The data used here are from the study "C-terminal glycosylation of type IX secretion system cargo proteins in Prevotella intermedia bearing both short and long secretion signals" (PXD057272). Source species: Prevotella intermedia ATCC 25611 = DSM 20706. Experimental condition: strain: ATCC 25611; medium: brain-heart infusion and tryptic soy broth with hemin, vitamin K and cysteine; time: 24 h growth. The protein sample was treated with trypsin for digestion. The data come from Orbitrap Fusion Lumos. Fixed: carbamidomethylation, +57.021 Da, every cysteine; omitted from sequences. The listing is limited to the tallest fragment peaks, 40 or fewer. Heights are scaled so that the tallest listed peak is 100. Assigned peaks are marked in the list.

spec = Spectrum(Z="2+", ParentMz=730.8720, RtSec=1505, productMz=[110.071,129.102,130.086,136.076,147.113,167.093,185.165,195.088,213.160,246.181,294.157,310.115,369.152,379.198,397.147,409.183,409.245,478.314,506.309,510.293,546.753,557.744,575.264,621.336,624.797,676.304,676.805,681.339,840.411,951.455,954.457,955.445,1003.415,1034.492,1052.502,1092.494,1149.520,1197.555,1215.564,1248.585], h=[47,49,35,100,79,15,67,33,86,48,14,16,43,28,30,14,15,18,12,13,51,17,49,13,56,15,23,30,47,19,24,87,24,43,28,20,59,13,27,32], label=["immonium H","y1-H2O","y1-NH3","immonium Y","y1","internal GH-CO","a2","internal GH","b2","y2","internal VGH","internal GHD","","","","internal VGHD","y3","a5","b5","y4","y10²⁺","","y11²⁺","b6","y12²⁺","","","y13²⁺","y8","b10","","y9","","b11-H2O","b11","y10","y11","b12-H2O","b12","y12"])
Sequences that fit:
- VLVGHDGGSETYVK, 99%
Elemental formula: C64H101N17O22; Calculated mass: 1459.7307 Da; Bond coverage: 10 of 13; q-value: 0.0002; Source protein: Bifunctional protein FolD (folD, A0A0S3UI34); Location: 39-52; Taxon: Prevotella intermedia; Observed mass: 1459.729 Da; Cleavage: one end was not made by the enzyme